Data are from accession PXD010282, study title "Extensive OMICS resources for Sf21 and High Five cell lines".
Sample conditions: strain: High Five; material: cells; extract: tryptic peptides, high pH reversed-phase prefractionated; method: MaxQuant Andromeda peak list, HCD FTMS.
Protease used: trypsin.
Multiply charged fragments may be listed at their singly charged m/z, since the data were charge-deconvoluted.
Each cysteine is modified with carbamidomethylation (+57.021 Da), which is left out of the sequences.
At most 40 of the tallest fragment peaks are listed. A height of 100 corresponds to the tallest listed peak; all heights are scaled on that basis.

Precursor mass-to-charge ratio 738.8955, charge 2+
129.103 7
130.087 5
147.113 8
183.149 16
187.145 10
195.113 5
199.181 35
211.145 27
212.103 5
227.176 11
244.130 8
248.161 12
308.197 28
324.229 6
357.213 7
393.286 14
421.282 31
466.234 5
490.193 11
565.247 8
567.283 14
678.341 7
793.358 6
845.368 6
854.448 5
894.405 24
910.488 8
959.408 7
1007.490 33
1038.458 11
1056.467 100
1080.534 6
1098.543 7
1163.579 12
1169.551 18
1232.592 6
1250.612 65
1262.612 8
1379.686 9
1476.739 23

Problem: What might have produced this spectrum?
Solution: LISGVLTDLSSEDK
Chance of being right: 0.99
Not ruled out: none close

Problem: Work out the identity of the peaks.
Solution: y1 (147.113) | y5 (565.247) | y7 (793.358) | y8 (894.405) | y9 (1007.490) | y11 (1163.579) | y12 (1250.612) | b2 (227.176) | y1-18 (129.103) | y1-17 (130.087) | y2-18 (244.130) | y12-18 (1232.592) | a2 (199.181) | internal-ISGV (357.213)

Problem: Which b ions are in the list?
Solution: b2.